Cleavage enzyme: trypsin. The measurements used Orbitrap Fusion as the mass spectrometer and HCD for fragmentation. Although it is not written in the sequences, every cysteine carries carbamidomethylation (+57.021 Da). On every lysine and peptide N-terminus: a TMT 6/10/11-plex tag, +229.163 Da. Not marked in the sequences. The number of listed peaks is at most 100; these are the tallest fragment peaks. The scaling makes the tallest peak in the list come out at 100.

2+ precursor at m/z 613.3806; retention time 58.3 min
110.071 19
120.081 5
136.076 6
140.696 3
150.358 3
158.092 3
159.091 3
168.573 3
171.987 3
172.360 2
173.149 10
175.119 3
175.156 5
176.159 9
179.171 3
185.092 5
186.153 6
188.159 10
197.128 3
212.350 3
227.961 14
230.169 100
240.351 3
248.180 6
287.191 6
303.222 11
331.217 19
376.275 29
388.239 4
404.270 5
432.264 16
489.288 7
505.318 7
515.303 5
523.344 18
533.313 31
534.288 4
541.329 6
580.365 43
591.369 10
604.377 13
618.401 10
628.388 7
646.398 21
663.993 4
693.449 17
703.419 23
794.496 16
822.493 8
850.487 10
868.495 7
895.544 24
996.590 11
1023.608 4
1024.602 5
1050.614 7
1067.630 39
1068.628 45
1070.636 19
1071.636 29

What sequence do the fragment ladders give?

Neutral precursor mass: 1224.747 Da, from m/z 613.3806 at charge 2+.

y ladder, starting at 19.018 for water plus a proton, read from the C-terminus:
y1 376.275: +357.257 = K(+229.16)
y2 523.344: +147.069 = F
y3 580.365: +57.021 = G
y4 693.449: +113.084 = L/I
y5 794.496: +101.047 = T
y6 895.544: +101.048 = T
How far from the last y ion to MH+? 330.21 = T with the terminal +229.16

b ladder (N-terminus first), start = proton (1.007):
b1 331.217: +330.210 = T with the terminal +229.16
b2 432.264: +101.047 = T
b3 533.313: +101.049 = T
b4 646.398: +113.085 = L/I
b5 703.419: +57.021 = G
b6 850.487: +147.068 = F
MH+ - H2O - last b ion: 357.26 = K(+229.16)

Calculated mass 1224.748 Da; matched peptide TTTLGFK. These steps cannot tell L from I.

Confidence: 99%
Ions assigned: 376.275 (y1+ +K) | 523.344 (y2+ +F) | 580.365 (y3+ +G) | 693.449 (y4+ +L) | 794.496 (y5+ +T) | 895.544 (y6+ +T) | 331.217 (b1+ +T) | 432.264 (b2+ +T) | 533.313 (b3+ +T) | 646.398 (b4+ +L) | 703.419 (b5+ +G) | 850.487 (b6+ +F) | 515.303 (b3-H2O+) | 628.388 (b4-H2O+) | 303.222 (a1+) | 404.270 (a2+) | 505.318 (a3+) | 618.401 (a4+) | 822.493 (a6+) | 604.377 (p-H2O++) | 120.081 (immonium F) | 230.169 (intact tag)